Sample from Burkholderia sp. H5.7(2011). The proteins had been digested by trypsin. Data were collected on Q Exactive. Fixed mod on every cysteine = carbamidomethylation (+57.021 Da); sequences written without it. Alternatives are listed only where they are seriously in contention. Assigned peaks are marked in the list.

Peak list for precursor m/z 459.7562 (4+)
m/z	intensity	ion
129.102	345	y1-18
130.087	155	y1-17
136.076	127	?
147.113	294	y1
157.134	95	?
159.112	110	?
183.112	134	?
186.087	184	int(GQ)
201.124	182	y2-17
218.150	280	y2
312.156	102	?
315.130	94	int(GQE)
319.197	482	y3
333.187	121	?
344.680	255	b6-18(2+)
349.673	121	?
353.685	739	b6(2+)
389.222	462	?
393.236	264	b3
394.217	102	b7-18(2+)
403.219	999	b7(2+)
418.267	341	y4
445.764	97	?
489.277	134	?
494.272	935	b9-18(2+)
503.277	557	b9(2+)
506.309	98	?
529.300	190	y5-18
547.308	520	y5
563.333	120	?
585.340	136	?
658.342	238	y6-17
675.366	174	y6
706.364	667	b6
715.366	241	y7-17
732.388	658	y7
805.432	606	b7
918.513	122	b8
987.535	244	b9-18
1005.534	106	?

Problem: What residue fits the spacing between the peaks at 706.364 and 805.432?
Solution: With a residue mass of 99.068, valine (V) matches the gap of 99.068.

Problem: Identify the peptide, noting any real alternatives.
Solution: VRHPSEVLSVGQEVTAK
Assignment confidence: near certain

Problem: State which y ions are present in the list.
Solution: y1, y2, y3, y4, y5, y6 and y7.